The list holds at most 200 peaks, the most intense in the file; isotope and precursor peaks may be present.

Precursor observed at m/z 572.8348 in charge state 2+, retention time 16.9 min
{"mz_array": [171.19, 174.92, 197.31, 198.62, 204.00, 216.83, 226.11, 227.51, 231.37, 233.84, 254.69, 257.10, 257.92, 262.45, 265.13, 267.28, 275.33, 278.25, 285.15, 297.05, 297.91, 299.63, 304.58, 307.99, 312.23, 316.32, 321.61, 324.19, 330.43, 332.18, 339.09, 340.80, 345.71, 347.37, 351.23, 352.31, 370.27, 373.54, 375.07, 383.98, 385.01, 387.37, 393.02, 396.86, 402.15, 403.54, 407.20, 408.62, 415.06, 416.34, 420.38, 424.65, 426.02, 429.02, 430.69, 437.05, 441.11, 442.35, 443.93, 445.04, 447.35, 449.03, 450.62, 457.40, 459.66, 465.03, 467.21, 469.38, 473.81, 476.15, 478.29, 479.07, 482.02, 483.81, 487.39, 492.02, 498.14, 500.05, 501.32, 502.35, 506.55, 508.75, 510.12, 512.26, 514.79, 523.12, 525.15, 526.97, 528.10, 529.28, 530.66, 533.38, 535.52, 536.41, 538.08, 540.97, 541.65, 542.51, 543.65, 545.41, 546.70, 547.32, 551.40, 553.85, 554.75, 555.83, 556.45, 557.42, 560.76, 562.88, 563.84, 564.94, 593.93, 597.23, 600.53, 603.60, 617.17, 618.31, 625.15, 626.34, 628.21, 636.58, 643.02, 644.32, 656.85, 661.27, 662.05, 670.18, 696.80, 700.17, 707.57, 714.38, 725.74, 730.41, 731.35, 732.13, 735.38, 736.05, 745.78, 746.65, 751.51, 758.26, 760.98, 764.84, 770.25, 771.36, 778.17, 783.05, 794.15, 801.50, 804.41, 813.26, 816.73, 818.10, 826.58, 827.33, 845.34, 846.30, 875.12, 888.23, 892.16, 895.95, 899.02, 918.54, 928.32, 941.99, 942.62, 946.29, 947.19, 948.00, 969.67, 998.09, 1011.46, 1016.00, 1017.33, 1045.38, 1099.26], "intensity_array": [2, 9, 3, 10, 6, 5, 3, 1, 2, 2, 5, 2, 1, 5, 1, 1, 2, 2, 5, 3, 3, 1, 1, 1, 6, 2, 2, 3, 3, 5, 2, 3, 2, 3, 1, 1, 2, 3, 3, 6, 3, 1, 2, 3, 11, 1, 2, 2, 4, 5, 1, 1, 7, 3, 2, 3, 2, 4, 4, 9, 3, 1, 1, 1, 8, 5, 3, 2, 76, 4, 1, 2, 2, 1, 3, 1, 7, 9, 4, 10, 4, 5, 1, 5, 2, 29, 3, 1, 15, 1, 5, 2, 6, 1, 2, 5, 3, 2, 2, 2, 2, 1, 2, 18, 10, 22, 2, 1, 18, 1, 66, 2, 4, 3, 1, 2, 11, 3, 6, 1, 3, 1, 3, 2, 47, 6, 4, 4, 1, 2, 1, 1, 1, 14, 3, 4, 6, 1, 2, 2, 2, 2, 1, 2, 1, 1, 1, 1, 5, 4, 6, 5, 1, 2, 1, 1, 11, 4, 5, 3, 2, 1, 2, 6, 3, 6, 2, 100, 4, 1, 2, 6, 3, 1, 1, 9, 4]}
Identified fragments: [(946.29, "y9"), (473.81, "y9(2+)"), (563.84, "precursor-H2O(2+)"), (523.12, "y10(2+)"), (528.10, "b5"), (730.41, "y7"), (617.17, "y6"), (845.34, "y8"), (502.35, "y5"), (500.05, "a5 or b10(2+)"), (1045.38, "y10"), (625.15, "b6-H2O"), (813.26, "b8"), (415.06, "b4"), (947.19, "y9 isotope"), (846.30, "y8 isotope"), (928.32, "y9-H2O"), (731.35, "y7 isotope"), (618.31, "y6 isotope"), (529.28, "b5 isotope"), (626.34, "b6-H2O isotope")]
Top candidate: VVTDLDVAGKK 99%
PTMs: none
Molecular formula: C50H89N13O17
Calculated mass: 1143.6499 Da
Bonds covered: 7 of 10
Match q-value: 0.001
Observed mass: 1143.655 Da
Order not shown by the fragments: V7-A8, G9-K11

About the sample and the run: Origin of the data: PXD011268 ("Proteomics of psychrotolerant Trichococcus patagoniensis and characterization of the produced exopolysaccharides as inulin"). Source species: Trichococcus patagoniensis. Recorded for this sample: strain: DSM 18806T; material: cells; treatment: growth at 0 °C; extract: French press lysate, in-gel tryptic digest; fraction: gel slice c. Protease used: trypsin. Peptides were fragmented with CID and the spectra were recorded on LTQ Orbitrap. Low-resolution MS/MS; allow 0.5 m/z on fragment masses.